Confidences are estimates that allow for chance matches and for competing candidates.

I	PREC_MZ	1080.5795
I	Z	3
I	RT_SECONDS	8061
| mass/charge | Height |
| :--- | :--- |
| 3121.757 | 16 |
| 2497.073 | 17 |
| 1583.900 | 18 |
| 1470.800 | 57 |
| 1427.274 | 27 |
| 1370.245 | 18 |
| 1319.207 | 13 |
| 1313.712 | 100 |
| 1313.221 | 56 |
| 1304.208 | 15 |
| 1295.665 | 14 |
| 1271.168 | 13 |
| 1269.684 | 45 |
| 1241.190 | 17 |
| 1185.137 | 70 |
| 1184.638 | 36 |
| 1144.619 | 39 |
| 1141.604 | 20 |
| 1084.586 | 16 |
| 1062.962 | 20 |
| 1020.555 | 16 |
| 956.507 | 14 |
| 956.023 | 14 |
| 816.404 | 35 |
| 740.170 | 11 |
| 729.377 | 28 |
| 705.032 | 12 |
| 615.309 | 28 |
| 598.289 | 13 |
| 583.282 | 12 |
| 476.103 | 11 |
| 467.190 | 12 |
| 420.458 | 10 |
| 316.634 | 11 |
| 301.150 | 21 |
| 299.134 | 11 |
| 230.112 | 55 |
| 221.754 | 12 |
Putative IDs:
1. SAAASNLSGLSLQEAQQILNVSKLSPEEVQK (confidence 90%)
PTMs: none
Matched intensity: 71%
Bonds covered: 14 of 30
Peaks accounted for: 1313.712 is y24^2+ iso1, 1185.137 is y21^2+ iso1, 1470.800 is y13, 1313.221 is y24^2+, 230.112 is b3, 1269.684 is y23^2+, 1144.619 is y10, 1184.638 is y21^2+, 816.404 is y7, 615.309 is b7, 729.377 is y6, 301.150 is b4, 1583.900 is y14, 1241.190 is y22^2+, 1084.586 is y19^2+, 1020.555 is y18^2+, 1304.208 is y24-H2O^2+, 956.023 is y17^2+, 598.289 is b7-NH3

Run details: Organisms in this study: Homo sapiens and Mus musculus. Protease: trypsin. Spectra were acquired on Q Exactive.